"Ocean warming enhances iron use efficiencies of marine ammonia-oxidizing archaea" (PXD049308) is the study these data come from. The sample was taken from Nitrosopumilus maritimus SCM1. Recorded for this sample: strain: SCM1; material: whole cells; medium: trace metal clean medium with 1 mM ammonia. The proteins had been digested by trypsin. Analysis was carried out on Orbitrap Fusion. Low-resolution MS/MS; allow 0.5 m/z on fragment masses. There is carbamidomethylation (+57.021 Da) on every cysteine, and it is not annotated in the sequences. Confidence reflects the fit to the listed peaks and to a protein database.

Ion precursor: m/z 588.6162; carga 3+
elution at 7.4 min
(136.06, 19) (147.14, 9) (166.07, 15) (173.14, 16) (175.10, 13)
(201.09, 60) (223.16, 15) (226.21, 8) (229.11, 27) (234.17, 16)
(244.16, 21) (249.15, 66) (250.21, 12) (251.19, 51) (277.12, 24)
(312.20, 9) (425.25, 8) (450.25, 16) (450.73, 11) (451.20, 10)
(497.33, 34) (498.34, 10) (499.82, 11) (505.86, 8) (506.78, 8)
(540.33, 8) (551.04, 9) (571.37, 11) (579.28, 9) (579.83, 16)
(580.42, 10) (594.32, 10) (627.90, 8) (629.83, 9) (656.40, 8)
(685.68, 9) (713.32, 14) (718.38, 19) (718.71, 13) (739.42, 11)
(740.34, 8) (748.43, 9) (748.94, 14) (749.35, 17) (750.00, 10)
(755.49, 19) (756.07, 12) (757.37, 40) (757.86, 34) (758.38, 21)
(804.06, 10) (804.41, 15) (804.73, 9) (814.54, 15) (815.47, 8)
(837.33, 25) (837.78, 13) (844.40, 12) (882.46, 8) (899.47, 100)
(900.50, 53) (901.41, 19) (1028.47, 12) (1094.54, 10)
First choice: LHPQGHSYMSEPPQR
Assignment confidence: 0.99
Runners-up: none
Modified residues: none; Elemental formula: C76H114N24O23S; Calculated mass: 1762.8209 Da; Error: +3.3 ppm; Bonds covered: 7 of 14; Taxon: Nitrosopumilus maritimus; Stretches of unproven order: L1-H2, P3-H6, S7-Y8, S10-E11, P13-Q14
Fragment annotation:
- imm(Y), 136.06
- y1, 175.10
- y3 2+, 201.09
- a2, 223.16
- y4 2+, 249.15
- b2, 251.19
- y4, 497.33
- y4 isotope, 498.34
- y6, 713.32
- b7-H2O, 739.42
- b7 or y13 2+, 757.37
- y7, 844.40
- y9, 1094.54